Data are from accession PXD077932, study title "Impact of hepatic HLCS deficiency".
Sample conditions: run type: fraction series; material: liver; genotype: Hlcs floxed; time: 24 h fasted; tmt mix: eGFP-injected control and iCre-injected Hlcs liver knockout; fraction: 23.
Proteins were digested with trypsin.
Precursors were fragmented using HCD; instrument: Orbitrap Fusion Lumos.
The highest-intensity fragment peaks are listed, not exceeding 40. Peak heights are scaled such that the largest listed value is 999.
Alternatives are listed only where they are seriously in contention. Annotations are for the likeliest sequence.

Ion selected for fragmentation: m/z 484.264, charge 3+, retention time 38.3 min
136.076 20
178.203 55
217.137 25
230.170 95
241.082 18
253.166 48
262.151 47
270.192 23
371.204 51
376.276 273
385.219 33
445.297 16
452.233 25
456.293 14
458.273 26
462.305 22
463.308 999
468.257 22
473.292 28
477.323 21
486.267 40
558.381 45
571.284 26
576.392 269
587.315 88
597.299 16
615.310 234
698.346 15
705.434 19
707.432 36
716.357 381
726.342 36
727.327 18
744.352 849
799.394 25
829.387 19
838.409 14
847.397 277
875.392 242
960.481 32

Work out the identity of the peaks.
376.276 = y1, 463.308 = y2, 576.392 = y3, 707.432 = y4, 270.192 = b2, 385.219 = b3, 486.267 = b4, 615.310 = b5, 744.352 = b6, 875.392 = b7, 445.297 = y2-H2O, 558.381 = y3-H2O, 253.166 = b2-NH3, 468.257 = b4-H2O, 597.299 = b5-H2O, 726.342 = b6-H2O, 727.327 = b6-NH3, 458.273 = a4, 587.315 = a5, 716.357 = a6, 847.397 = a7, 230.170 = tag ion

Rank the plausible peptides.
1. LRDTEEMLSK[+229.1629], near certain

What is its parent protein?
Charged multivesicular body protein 4b (Chmp4b, Q9D8B3), residues 29 to 38.

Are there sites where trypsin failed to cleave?
1, C-terminal to R2.

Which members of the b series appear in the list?
b2, b3, b4, b5, b6 and b7.